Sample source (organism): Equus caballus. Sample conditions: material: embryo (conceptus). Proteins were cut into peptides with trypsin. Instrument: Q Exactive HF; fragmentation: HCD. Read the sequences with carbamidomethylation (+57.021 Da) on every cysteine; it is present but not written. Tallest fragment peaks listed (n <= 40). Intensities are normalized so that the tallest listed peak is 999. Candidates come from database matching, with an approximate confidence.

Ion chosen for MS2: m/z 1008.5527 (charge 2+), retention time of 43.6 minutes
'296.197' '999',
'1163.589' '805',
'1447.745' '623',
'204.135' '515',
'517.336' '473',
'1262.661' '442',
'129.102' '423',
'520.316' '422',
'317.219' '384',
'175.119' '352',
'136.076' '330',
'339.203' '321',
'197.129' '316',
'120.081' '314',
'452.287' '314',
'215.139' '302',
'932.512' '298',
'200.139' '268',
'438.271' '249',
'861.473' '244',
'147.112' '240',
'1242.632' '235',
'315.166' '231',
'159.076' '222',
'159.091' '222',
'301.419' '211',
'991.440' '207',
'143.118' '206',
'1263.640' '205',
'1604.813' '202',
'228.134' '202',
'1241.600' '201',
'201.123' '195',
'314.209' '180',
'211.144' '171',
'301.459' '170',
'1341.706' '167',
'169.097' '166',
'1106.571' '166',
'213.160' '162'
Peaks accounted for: no ion series assigned
Shortlist: no reliable match
Observed mass: 2015.091 Da